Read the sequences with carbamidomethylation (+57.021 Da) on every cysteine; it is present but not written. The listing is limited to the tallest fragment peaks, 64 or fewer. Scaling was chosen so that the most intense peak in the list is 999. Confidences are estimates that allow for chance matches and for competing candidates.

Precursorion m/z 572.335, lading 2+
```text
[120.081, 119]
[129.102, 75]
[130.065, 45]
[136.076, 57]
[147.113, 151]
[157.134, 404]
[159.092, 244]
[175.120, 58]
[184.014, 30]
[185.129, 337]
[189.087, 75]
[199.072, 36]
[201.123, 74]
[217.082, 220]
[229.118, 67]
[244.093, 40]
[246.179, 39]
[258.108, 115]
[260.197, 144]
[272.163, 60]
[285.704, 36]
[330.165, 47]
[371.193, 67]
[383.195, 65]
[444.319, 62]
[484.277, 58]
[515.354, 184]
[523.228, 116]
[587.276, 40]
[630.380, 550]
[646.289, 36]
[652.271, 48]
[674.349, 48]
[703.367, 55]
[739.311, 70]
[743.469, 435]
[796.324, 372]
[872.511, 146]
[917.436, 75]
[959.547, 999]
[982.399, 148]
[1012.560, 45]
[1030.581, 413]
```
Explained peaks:
147.113,y1
260.197,y2
444.319,y4
515.354,y5
630.380,y6
743.469,y7
872.511,y8
959.547,y9
1030.581,y10
185.129,b2
272.163,b3
129.102,y1-H2O
1012.560,y10-H2O
383.195,b4-H2O
157.134,a2
189.087,int(SE-CO)
199.072,int(SE-H2O)
201.123,int(LN[Deamidated]-CO)
217.082,int(SE)
229.118,int(LN[Deamidated])
258.108,int(N[Deamidated]AA)
330.165,int(SEL)
371.193,int(LN[Deamidated]AA)
Peptide matches:
  IASELN[Deamidated]AAILK (near certain, 99%)
Elemental formula: C51H90N12O17
Backbone bonds with an ion: 9 of 10
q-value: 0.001
Order taken from the database: A8-I9

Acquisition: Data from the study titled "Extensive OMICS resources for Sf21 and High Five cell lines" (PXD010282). Organisms in this study: Spodoptera frugiperda and Trichoplusia ni. enzyme=trypsin. The peak lists were processed by MaxQuant, which moves fragments of known charge to their 1+ m/z.